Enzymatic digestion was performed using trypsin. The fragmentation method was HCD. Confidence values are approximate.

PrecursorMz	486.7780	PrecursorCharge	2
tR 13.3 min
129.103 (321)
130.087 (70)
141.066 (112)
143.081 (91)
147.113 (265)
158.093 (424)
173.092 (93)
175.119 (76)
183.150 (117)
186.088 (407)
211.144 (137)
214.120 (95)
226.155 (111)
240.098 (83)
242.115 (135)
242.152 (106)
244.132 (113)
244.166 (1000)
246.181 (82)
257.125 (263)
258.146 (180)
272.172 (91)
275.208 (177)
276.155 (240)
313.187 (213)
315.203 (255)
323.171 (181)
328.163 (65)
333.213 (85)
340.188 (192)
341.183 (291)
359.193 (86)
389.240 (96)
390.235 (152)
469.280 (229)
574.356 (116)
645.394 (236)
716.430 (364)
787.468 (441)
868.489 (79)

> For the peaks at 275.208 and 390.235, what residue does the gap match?
It works out to 115.027, which fits aspartate (D) (residue mass 115.027).

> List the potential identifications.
{"NAAAAALDKK": "confident, 99%"}

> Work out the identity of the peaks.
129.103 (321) y1-H2O
130.087 (70) y1-NH3
141.066 (112) ?
143.081 (91) ?
147.113 (265) y1
158.093 (424) a2
173.092 (93) ?
175.119 (76) ?
183.150 (117) ?
186.088 (407) b2
211.144 (137) ?
214.120 (95) int. AAA
226.155 (111) ?
240.098 (83) b3-NH3
242.115 (135) ?
242.152 (106) ?
244.132 (113) ?
244.166 (1000) ?
246.181 (82) ?
257.125 (263) b3
258.146 (180) ?
272.172 (91) ?
275.208 (177) y2
276.155 (240) ?
313.187 (213) ?
315.203 (255) ?
323.171 (181) ?
328.163 (65) b4
333.213 (85) ?
340.188 (192) ?
341.183 (291) ?
359.193 (86) ?
389.240 (96) ?
390.235 (152) y3
469.280 (229) ?
574.356 (116) y5
645.394 (236) y6
716.430 (364) y7
787.468 (441) y8
868.489 (79) ?

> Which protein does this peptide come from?
Myosin-6 (MYH6, P13533), residues 1438 to 1447; it is shared, with other genes numbering 2.

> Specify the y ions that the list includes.
y1, y2, y3, y5, y6, y7 and y8.

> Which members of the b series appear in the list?
b2, b3 and b4.